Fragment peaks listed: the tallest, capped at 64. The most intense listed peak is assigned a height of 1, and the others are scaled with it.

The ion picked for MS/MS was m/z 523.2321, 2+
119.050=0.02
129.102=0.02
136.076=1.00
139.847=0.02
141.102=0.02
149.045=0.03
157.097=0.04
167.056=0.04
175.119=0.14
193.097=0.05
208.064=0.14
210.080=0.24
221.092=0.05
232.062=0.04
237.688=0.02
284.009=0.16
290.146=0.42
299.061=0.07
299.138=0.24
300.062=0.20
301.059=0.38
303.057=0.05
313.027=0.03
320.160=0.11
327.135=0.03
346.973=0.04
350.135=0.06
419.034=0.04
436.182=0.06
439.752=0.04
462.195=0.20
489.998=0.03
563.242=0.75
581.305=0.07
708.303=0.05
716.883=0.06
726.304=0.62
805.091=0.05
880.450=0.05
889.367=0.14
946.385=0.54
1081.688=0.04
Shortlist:
- VGYYTGDDR (firm)
Mods: none | Calculated mass: 1044.4512 Da | Precursor error: -1.5 ppm | Bond coverage: 7 of 8 | Source protein: G protein-activated inward rectifier potassium channel 2 (KCNJ6, P48051) | Taxon: Homo sapiens | Observed mass: 1044.450 Da
Explained peaks: 129.102 [a2], 136.076 [imm Y], 157.097 [b2], 175.119 [y1], 193.097 [int. GY-CO], 221.092 [int. GY], 290.146 [y2], 299.138 [int. YY-CO], 320.160 [b3], 327.135 [int. YY], 436.182 [y7-H2O²⁺], 462.195 [y4], 563.242 [y5], 726.304 [y6], 889.367 [y7], 946.385 [y8]

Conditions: The sample derives from Homo sapiens. Peptides were fragmented with HCD.